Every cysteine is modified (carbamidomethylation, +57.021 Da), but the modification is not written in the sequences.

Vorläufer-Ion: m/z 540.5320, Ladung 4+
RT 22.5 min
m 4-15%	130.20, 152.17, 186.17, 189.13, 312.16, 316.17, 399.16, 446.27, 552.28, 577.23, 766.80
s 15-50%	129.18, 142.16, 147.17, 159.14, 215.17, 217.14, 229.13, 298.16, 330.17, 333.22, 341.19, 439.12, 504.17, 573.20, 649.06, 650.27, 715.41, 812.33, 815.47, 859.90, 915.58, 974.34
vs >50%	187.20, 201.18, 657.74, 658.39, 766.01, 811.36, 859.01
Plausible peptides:
- LTDISVTDPDKYPHMLSVK (99%)
Monoisotopic mass: 2158.0980 Da; Error: +0.4 ppm; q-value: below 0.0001; Protein match: U6 snRNA-associated Sm-like protein LSm2 (Dmel\CG10418, Q9VTW6); Protein positions: 40-58; Order not fixed by the main ion series: L1-T2, P9-D10, P13-H14, S17-V18
Assignments: {"y1": 147.17, "y3": 333.22, "y4": 446.27, "y5": 577.23, "y7": 811.36, "y8": 974.34, "y9 2+": 552.28, "y11 2+": 657.74, "y11 3+": 439.12, "y12 2+": 715.41, "y13 2+": 766.01, "y14 2+": 815.47, "y15 2+": 859.01, "y15 3+": 573.20, "y16 2+": 915.58, "b2": 215.17, "b3": 330.17, "y1-H2O": 129.18, "y2-NH3": 229.13, "y3-NH3": 316.17, "b3-H2O": 312.16, "a2": 187.20, "y11-H2O 2+ or y17 3+": 649.06, "y7 M+1": 812.33}

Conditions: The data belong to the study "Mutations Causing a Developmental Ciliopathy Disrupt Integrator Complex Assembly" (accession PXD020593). The study covers Drosophila melanogaster and Homo sapiens. Conditions of this sample: strain: S2. Peptides were produced with trypsin as the protease. The spectra were recorded on Orbitrap Fusion. The fragment scans are low resolution (about ±0.5 m/z).